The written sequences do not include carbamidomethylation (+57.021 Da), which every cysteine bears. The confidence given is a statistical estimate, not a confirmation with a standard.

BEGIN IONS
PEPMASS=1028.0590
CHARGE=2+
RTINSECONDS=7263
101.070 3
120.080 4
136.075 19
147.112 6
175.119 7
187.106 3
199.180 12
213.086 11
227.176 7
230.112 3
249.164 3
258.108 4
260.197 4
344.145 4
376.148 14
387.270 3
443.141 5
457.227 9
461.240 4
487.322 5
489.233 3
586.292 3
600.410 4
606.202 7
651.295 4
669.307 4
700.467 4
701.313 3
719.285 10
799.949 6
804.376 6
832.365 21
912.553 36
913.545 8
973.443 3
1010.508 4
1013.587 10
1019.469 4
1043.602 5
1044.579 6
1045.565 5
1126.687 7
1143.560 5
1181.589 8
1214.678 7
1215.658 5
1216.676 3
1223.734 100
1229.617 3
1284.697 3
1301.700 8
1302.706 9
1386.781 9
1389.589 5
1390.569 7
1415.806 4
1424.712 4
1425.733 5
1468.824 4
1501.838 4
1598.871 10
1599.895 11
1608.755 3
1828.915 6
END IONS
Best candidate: IIDDPDYPLTPDTVLVLR [99%]
Modifications: none; Molecular formula: C94H151N21O30; Mass error: +4.8 ppm; Cleavages seen: 11 of 17
What each peak is: 136.075 [Imm-Y], 175.119 [y1+], 199.180 [a2+], 213.086 [int(DP)], 227.176 [b2+], 344.145 [int(IDD)], 376.148 [int(PDY)], 387.270 [y3+], 443.141 [int(DDPD)], 457.227 [b4+], 489.233 [int(DYPL)], 651.295 [b6-H2O+], 669.307 [b6+], 700.467 [y6+], 799.949 [y14++], 804.376 [a7+], 832.365 [b7+], 912.553 [y8+], 1013.587 [y9+], 1126.687 [y10+], 1143.560 [b10+], 1223.734 [y11+], 1386.781 [y12+], 1501.838 [y13+], 1598.871 [y14+], 1828.915 [y16+]
Further peaks fit a co-eluting peptide: SVADAQEQDTSAADYLLSGDNGSAIIQVIK/3 at m/z 1027.18, with 147.112 [y1+], 187.106 [b2+], 260.197 [y2+], 487.322 [y4+], 600.410 [y5+], 701.313 [b7+], 1214.678 [y12+], 1301.700 [y13+]

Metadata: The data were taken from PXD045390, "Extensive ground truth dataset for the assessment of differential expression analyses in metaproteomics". The peptides result from digestion with trypsin. How were the spectra acquired? On Orbitrap Exploris 480, using HCD.